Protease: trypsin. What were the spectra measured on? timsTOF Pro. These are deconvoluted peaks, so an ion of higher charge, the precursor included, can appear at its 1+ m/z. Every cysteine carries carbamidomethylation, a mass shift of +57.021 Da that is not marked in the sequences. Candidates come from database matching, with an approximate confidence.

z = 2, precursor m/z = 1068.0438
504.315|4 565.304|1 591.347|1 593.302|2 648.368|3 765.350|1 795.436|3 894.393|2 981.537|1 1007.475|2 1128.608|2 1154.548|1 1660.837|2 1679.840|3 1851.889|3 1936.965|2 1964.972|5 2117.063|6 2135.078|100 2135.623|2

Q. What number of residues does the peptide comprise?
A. Residues: 20.

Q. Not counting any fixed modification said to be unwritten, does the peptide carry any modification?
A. The answer is no.

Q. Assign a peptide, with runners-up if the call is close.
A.
  AVIGDHGDEIFSVFGSPFLK (secure)

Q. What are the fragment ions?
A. 504.315 y4; 565.304 a6; 591.347 y5; 593.302 b6; 648.368 y6; 765.350 b8; 795.436 y7; 894.393 b9; 981.537 y9; 1007.475 b10; 1128.608 y10; 1154.548 b11; 1679.840 y15; 1851.889 y17; 1964.972 y18; 2135.078 precursor